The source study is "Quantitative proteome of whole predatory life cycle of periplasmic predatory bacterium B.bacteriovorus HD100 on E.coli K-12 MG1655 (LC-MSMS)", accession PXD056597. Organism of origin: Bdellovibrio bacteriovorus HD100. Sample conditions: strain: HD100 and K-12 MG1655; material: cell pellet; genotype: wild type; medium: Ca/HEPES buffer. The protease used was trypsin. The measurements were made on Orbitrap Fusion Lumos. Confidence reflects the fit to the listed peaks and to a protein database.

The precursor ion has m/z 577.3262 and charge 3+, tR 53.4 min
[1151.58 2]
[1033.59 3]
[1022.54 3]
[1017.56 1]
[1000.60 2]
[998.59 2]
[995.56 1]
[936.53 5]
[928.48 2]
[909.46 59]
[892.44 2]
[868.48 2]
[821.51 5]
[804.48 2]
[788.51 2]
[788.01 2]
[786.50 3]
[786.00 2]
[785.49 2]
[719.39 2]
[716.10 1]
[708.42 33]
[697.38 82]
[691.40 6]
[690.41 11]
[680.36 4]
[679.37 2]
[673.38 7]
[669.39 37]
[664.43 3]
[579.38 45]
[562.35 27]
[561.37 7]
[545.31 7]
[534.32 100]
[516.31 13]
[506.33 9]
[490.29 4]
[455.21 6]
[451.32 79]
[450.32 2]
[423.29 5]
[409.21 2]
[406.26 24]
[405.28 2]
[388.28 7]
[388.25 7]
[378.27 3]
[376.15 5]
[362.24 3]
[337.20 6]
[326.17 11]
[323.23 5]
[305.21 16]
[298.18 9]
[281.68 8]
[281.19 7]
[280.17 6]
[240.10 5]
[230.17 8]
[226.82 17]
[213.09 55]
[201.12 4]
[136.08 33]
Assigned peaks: 534.32 b(2), 697.38 b(3), 451.32 y(1), 909.46 b(5), 213.09 PD internal, 579.38 y(2), 669.39 a(3), 136.08 immonium Y, 708.42 y(3), 562.35 y(2)-NH3, 406.26 b(1), 305.21 whole tag, 516.31 b(2)-H2O, 326.17 PDI internal, 690.41 y(3)-H2O, 506.33 a(2), 281.68 y(2)-NH3^2+, 561.37 y(2)-H2O, 455.21 PDIE internal, 936.53 y(5), 376.15 YPD internal, 821.51 y(4), 680.36 b(3)-NH3, 1022.54 b(6), 1033.59 y(6), 378.27 a(1), 679.37 b(3)-H2O, 892.44 b(5)-NH3, 804.48 y(4)-NH3, 1151.58 b(7)
Proposed peptide: [TMTpro]-TQYPDIEQK[TMTpro]
Match probability: 0.99
PTMs: a TMTpro tag on the N-terminus and a TMTpro tag on K9
Intensity explained: 82%
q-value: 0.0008
From protein: Phosphonates-binding protein (phnD, Q6MIP6)
Location: 211-219
Species: Bdellovibrio bacteriovorus
Measured neutral mass: 1728.957 Da